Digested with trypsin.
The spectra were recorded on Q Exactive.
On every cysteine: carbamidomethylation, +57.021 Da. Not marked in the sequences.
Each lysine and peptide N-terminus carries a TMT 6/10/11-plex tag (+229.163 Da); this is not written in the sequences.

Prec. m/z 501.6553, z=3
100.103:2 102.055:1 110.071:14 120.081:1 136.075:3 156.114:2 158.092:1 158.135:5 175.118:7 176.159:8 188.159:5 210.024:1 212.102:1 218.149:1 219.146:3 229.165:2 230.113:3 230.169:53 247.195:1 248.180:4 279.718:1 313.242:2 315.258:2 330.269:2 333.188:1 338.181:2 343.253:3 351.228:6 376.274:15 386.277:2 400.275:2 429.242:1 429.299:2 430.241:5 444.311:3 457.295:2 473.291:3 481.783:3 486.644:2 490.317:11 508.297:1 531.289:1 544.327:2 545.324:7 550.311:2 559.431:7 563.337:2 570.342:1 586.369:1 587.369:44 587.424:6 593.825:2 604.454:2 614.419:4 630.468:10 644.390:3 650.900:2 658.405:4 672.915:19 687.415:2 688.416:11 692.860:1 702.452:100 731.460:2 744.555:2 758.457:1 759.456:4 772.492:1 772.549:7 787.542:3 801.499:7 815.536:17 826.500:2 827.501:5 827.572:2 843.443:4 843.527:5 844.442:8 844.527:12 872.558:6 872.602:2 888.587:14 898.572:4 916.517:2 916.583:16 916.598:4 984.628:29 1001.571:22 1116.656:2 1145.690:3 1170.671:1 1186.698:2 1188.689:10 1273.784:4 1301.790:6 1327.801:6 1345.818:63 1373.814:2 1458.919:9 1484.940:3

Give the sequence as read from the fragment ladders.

With a charge of 3+, the precursor at m/z 501.6553 amounts to 1501.944 Da as a neutral molecule.

The y series is read from the C-terminus and starts from water plus a proton (19.018):
y1 376.274: +357.256 = K(+229.16)
y2 490.317: +114.043 = N
y3 587.369: +97.052 = P
y4 688.416: +101.047 = T
y5 801.499: +113.083 = L/I
Last y ion to whole peptide (MH+): 701.45 = a gap that may be D + K(+229.16), after taking off the terminal +229.16 (this step gives no order)

Reading the b ions from the N-terminus, with a proton (1.007) as the start:
b1 587.424: +586.417 = K(+229.16) with the terminal +229.16
b2 702.452: +115.028 = D
b3 815.536: +113.084 = L/I
b4 916.583: +101.047 = T
Gap from the last b ion to MH+ - H2O: 568.36 = an open gap

Sequence matched: KDITPNK (theoretical mass 1501.944 Da). The steps do not tell L from I, so the letters chosen there are not shown by the ladders.

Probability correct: 99%
Assigned peaks: 230.17 [whole tag], 376.27 [y(1)], 473.29 [y(2)-NH3], 490.32 [y(2)], 559.43 [a(1)], 570.34 [y(3)-NH3], 587.37 [y(3)], 587.42 [b(1)], 688.42 [y(4)], 702.45 [b(2)], 787.54 [a(3)], 801.50 [y(5)], 815.54 [b(3)], 888.59 [a(4)], 898.57 [b(4)-H2O], 916.58 [b(4)]